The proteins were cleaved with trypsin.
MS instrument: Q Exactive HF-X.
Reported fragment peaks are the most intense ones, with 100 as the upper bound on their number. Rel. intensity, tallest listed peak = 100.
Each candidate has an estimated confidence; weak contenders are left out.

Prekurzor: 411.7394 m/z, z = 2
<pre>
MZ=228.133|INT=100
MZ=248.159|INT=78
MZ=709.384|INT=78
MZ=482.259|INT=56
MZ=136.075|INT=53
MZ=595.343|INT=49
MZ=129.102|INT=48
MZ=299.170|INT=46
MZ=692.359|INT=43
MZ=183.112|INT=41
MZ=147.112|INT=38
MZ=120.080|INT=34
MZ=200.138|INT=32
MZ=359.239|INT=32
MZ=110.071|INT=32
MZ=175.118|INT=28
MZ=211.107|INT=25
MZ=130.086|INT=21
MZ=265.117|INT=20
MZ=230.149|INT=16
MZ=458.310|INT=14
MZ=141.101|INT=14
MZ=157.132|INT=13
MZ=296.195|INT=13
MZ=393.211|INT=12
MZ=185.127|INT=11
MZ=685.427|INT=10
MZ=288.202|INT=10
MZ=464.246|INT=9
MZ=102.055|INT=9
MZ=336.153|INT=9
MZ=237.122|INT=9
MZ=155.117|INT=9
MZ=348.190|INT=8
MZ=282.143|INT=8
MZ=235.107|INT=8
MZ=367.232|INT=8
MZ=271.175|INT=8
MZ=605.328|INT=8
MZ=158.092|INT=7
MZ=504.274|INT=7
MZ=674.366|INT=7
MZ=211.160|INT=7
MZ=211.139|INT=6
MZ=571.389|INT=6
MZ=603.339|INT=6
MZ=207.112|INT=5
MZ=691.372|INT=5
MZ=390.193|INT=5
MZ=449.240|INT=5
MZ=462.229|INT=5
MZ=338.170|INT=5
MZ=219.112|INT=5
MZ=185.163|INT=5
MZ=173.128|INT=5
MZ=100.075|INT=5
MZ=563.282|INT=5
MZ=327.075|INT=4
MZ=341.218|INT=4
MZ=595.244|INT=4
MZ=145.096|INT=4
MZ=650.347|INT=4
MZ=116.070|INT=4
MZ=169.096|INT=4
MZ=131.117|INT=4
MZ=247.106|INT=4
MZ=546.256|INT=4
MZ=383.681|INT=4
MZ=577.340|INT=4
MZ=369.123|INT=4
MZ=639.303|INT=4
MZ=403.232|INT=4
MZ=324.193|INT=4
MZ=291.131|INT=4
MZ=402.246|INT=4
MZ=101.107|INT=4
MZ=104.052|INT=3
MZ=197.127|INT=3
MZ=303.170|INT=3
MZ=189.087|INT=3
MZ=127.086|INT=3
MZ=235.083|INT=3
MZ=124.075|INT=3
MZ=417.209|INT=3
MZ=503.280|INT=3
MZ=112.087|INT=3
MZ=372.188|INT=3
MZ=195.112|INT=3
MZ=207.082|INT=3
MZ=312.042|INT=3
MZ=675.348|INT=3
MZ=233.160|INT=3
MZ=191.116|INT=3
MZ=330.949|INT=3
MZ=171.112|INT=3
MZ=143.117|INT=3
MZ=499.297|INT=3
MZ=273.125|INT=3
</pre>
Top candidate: INLAYTK
Chance of being right: 95%
Mods: none
Elemental formula: C38H63N9O11
Calculated monoisotopic mass: 821.4647 Da
Precursor error: -0.6 ppm
Bonds covered: 5 of 6
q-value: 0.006
Stretches of unproven order: A4-Y5
Peak identities: 147.11 (y1), 248.16 (y2), 482.26 (y4), 595.34 (y5), 709.38 (y6), 228.13 (b2), 341.22 (b3), 129.10 (y1-H2O), 130.09 (y1-NH3), 230.15 (y2-H2O), 393.21 (y3-H2O), 464.25 (y4-H2O), 691.37 (y6-H2O), 692.36 (y6-NH3), 211.11 (b2-NH3), 324.19 (b3-NH3), 200.14 (a2), 157.13 (int(LA-CO)), 185.13 (int(LA)), 207.11 (int(AY-CO)), 235.11 (int(AY)), 237.12 (int(YT-CO)), 247.11 (int(YT-H2O)), 265.12 (int(YT)), 299.17 (int(NLA)), 336.15 (int(AYT)), 348.19 (int(LAY)), 449.24 (int(LAYT)), 101.11 (imm K), 136.08 (imm Y)